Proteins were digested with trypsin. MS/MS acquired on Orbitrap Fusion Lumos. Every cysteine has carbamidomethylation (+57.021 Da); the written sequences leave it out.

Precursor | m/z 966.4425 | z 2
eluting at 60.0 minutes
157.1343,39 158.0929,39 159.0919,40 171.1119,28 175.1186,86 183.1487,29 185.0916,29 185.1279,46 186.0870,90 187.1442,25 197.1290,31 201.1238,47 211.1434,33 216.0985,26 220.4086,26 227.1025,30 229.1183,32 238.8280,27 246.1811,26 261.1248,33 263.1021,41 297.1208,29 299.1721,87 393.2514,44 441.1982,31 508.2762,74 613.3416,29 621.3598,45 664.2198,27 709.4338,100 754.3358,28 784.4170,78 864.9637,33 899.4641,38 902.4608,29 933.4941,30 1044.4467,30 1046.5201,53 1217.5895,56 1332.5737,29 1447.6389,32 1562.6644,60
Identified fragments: y2 = 246.1811; y3 = 393.2514; y4 = 508.2762; y5 = 621.3598; y6 = 784.4170; y8 = 1046.5201; y10 = 1217.5895; y12 = 1447.6389; y13 = 1562.6644; b2 = 185.1279; b3 = 299.1721; a2 = 157.1343
Best hit: LANADDDGNFN(deam)YLDFVK
Confidence: 0.98
Modifications: deamidation on N11 | Bond coverage: 11 of 16 | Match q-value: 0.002 | Residues the ladder does not order: L1-A2, G8-N9, F10-N11, V16-K17